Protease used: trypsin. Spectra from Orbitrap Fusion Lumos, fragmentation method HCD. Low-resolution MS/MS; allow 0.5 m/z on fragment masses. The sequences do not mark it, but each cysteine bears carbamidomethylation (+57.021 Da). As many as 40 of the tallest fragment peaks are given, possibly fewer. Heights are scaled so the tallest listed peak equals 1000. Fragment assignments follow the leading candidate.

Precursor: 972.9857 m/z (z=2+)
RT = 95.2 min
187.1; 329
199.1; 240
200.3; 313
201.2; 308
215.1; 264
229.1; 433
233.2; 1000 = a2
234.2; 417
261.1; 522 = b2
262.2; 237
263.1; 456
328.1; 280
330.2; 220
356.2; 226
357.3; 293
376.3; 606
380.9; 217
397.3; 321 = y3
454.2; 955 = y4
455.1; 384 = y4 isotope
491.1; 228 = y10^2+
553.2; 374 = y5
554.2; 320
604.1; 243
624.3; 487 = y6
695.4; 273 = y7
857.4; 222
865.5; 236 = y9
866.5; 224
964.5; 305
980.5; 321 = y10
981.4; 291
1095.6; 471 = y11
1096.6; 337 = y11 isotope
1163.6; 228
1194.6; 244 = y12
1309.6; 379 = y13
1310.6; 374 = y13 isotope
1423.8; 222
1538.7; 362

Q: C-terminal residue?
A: K, lysine.

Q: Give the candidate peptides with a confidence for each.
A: {"FLFDLDVDDGLAAVGYSK": "firm, 99%"}

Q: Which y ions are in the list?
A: y3, y4, y5, y6, y7, y9, y10, y11, y12 and y13.

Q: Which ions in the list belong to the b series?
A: b2.